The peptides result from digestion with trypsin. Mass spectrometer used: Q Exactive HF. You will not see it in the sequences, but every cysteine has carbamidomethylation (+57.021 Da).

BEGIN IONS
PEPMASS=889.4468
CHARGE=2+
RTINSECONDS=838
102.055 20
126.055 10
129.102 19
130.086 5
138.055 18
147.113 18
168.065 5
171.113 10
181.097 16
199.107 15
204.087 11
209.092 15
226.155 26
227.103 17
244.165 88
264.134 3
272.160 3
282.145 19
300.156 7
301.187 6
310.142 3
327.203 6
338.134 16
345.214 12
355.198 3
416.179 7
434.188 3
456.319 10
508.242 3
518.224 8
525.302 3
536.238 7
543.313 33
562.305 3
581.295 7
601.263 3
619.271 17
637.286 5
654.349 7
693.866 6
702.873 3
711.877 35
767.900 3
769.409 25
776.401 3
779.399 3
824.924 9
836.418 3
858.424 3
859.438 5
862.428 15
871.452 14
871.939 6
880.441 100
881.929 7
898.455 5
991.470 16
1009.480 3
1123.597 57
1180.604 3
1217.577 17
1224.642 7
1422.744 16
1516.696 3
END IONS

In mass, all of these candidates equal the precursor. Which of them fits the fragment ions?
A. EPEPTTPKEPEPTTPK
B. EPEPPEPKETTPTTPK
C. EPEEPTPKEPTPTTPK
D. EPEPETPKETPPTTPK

A (EPEPTTPKEPEPTTPK).

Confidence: 99%
Assignments:
a1 102.055
y1-H2O 129.102
y1-NH3 130.086
y1 147.113
a2 199.107
b2-H2O 209.092
y2-H2O 226.155
b2 227.103
y2 244.165
internal-PTT-H2O 282.145
internal-PTT 300.156
y3-H2O 327.203
b3-H2O 338.134
y3 345.214
internal-PKE 355.198
y5-H2O 525.302
b5-H2O 536.238
y5 543.313
y10^2+ 562.305
internal-PKEPE 581.295
b6-H2O 637.286
y6-H2O 654.349
y13-H2O^2+ 702.873
y13^2+ 711.877
y7 769.409
y14^2+ 776.401
y15^2+ 824.924
b8-H2O 862.428
b8 880.441
y8 898.455
b9-H2O 991.470
b9 1009.480
y10 1123.597
b11-H2O 1217.577
y11 1224.642
y13 1422.744